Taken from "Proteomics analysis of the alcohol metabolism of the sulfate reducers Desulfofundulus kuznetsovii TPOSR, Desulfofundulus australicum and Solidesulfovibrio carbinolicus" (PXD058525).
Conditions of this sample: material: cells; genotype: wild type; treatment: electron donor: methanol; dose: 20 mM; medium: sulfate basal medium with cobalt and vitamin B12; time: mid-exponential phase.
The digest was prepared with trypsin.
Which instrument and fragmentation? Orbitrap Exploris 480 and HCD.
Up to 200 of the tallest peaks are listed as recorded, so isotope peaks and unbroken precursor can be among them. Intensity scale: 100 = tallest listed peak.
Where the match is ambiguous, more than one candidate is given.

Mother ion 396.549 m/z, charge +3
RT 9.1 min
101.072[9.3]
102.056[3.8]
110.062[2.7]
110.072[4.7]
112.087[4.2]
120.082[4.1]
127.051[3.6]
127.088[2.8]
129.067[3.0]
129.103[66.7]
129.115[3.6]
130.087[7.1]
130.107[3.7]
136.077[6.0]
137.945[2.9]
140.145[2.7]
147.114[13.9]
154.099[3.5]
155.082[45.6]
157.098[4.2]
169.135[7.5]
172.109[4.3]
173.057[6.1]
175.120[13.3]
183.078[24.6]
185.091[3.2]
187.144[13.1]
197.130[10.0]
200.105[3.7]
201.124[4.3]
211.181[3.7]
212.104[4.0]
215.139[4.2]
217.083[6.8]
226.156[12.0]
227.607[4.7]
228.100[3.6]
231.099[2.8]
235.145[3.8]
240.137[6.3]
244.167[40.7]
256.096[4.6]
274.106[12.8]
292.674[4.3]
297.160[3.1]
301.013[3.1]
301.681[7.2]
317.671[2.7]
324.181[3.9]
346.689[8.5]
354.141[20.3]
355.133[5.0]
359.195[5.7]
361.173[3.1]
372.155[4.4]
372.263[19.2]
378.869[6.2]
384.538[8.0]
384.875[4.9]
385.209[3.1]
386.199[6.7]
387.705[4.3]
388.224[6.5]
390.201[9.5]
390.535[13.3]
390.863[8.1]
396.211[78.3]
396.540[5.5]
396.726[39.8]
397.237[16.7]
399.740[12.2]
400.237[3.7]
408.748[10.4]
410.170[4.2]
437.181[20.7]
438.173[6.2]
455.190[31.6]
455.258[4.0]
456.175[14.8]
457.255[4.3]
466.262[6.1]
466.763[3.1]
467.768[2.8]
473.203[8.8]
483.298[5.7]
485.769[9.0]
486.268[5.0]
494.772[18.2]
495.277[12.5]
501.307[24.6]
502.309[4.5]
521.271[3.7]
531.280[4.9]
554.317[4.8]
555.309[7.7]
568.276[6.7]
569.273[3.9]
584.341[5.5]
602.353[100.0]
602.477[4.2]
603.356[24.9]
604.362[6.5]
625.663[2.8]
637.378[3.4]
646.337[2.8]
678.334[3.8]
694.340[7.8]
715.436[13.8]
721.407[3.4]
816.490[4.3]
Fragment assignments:
147.114  y1 +K
244.167  y2 +P
372.263  y3 +K
501.307  y4 +E
602.353  y5 +T
301.681  y5^2+
715.436  y6 +L
816.490  y7 +T
408.748  y7^2+
466.262  y8^2+ +D
494.772  y9^2+ +G
200.105  b2 +QA
372.155  b4 +GD
473.203  b5 +T
521.271  b10^2+
129.103  y1-18
130.087  y1-17
226.156  y2-18
483.298  y4-18
584.341  y5-18
292.674  y5-18^2+
399.740  y7-18^2+
400.237  y7-17^2+
457.255  y8-18^2+
485.769  y9-18^2+
183.078  b2-17
354.141  b4-18
455.190  b5-18
456.175  b5-17
568.276  b6-18
101.072  a1
172.109  a2
129.067  internal AG
173.057  internal GD
187.144  internal TL-28
197.130  internal TL-18
215.139  internal TL
217.083  internal DT
231.099  internal TE
256.096  internal GDT-18
274.106  internal GDT
359.195  internal TEK
102.056  immonium E
130.107  y1-18 M+1
466.763  y8^2+ M+1
486.268  y9-18^2+ M+1
495.277  y9^2+ M+1
502.309  y4 M+1
603.356  y5 M+1
604.362  y5 M+2
Candidate: QAGDTLTEKPK, very high
PTMs: none
Matched intensity: 58%
Backbone bonds with an ion: 9 of 10
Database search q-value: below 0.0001
Neutral mass: 1186.625 Da
Order not shown by the fragments: Q1-A2